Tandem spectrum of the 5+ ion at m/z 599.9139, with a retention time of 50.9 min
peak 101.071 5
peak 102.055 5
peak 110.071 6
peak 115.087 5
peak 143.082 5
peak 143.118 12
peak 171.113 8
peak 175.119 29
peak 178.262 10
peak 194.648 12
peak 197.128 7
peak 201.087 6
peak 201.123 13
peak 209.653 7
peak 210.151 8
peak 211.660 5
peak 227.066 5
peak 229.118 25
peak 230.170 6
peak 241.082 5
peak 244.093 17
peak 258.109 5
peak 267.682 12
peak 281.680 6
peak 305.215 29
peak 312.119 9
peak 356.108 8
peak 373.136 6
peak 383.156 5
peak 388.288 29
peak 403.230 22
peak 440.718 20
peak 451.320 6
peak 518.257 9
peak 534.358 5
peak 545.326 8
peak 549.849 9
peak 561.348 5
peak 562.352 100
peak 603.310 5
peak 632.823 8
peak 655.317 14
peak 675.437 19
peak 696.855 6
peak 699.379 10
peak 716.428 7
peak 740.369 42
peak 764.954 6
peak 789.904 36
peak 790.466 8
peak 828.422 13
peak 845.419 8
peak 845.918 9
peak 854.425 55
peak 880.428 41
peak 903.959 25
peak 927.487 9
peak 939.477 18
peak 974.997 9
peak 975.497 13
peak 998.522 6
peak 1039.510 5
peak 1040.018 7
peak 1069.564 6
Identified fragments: {"175.12": "y(1) +R", "403.23": "y(3) +LD", "518.26": "y(4) +D", "655.32": "y(5) +H", "880.43": "y(7) +PQ", "440.72": "y(7)^2", "632.82": "y(10)^2 +LRD", "696.86": "y(11)^2 +Q", "740.37": "y(12)^2 +S", "789.90": "y(13)^2 +V", "854.43": "y(14)^2 +E", "903.96": "y(15)^2 +V", "939.48": "y(16)^2 +A", "975.00": "y(17)^2 +A", "1039.51": "y(18)^2 +E", "562.35": "b(2) +K(tmtpro)E", "281.68": "b(2)^2", "675.44": "b(3) +I", "790.47": "b(4) +D", "845.42": "y(14)-H2O^2", "845.92": "y(14)-NH3^2", "545.33": "b(2)-NH3", "534.36": "a(2)", "115.09": "internal AA-CO", "143.08": "internal AA", "143.12": "internal AV-CO", "171.11": "internal AV", "201.09": "internal EA", "201.12": "internal ID-CO", "229.12": "internal ID", "244.09": "internal DQ", "258.11": "internal QE", "373.14": "internal DQE", "101.07": "imm Q", "102.06": "imm E", "110.07": "imm H", "305.22": "tag ion", "975.50": "y(17)^2+i", "1040.02": "y(18)^2+i"}
Top hit: K(tmtpro)EIDQEAAVEVSQLRDPQHDLDR
Estimated confidence: secure, 99%
Also possible: none close
Mass error: -0.0 ppm; Share of listed intensity explained: 76%; Bond coverage: 17 of 22; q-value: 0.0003; Protein's organism: Mus musculus; Observed mass: 2994.533 Da; Residues the ladder does not order: K1-E2, L14-D16, P17-Q18, L21-D22

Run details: Taxonomy: Mus musculus. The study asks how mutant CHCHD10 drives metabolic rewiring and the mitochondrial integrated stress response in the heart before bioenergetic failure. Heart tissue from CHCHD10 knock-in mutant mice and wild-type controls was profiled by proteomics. Experimental condition: material: heart. The protein sample was treated with trypsin for digestion. The instrument was Orbitrap Fusion Lumos, and the fragmentation method was HCD.